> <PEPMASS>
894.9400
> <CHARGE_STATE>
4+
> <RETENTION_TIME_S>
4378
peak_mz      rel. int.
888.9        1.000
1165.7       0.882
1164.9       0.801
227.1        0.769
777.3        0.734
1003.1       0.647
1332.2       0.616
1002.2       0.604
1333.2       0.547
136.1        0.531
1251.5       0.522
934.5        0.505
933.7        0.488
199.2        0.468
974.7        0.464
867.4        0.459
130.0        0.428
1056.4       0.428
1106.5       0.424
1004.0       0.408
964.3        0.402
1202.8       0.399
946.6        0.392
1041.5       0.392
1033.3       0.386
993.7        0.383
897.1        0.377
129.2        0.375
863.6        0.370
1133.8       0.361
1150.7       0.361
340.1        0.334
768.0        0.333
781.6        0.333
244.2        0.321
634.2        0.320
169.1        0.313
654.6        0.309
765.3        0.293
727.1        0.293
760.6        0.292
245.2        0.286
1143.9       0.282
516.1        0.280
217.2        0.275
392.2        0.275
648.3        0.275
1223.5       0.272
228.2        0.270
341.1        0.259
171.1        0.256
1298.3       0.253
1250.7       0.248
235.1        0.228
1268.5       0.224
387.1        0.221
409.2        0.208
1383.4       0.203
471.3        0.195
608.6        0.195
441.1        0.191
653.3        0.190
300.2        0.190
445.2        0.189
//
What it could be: {"LLLASTSEVYGDPEVHPQSEEYWGHVNPIGPR": "99%"}
PTMs: none
Calculated mass: 3575.7321 Da
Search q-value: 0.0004
Neutral mass: 3575.731 Da
Residues whose order the peaks leave open: S5-T6, S7-V9, G11-D12, P13-V15, P17-E21, H25-V26, N27-R32
Assigned peaks:
653.3: y_6+
445.2: y_8++
946.6: y_9+
648.3: y_11++
933.7: y_16++
1002.2: y_17++
1164.9: y_20++
1250.7: y_22++
1332.2: y_23++
1056.4: y_28+++
227.1: b_2+
340.1: b_3+
300.2: b_6++
1223.5: b_22++
199.2: a_2+
136.1: Y immonium

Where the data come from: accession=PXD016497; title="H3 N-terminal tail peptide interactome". The sample was sourced from Xenopus laevis. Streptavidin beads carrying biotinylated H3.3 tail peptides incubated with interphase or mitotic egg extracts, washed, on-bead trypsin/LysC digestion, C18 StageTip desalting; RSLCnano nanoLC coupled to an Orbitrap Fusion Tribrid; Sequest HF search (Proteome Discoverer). Sample conditions: material: egg extract; extract: biotinylated H3.3 N-terminal tail peptide pull-down, streptavidin beads. Proteins were digested with trypsin. Precursors were fragmented using HCD. Fragment tolerance: 0.5 m/z.